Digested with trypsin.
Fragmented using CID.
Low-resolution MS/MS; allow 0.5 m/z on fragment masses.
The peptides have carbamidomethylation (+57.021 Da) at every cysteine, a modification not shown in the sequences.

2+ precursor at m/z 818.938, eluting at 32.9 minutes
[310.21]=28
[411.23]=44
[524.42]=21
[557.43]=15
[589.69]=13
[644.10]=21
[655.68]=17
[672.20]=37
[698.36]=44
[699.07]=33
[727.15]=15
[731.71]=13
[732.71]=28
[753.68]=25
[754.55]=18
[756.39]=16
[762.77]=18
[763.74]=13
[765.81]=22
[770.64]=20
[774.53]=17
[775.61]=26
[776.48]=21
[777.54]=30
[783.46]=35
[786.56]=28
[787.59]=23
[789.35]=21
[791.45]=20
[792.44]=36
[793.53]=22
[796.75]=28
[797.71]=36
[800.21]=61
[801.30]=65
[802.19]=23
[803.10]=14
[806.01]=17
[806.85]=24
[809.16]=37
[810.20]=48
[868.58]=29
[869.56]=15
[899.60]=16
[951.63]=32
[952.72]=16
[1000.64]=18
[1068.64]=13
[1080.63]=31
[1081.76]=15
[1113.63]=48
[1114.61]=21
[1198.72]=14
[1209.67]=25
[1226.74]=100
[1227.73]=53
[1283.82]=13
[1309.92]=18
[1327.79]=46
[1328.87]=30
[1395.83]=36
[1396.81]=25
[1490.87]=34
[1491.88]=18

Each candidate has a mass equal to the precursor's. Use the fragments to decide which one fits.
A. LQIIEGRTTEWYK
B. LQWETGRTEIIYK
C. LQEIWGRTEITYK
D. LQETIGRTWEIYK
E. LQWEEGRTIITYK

E; LQWEEGRTIITYK.

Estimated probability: 0.99
Fragment assignments:
  310.21 y2
  411.23 y3 or b3-NH3
  524.42 y4
  557.43 b4
  698.36 y11++
  810.20 parent-H2O++
  899.60 b7
  951.63 y8
  952.72 y8 13C
  1000.64 b8
  1080.63 y9
  1081.76 y9 13C
  1113.63 b9
  1114.61 b9 13C
  1198.72 a10
  1209.67 y10
  1226.74 b10
  1227.73 b10 13C
  1327.79 b11
  1328.87 b11 13C
  1395.83 y11
  1396.81 y11 13C
  1490.87 b12
  1491.88 b12 13C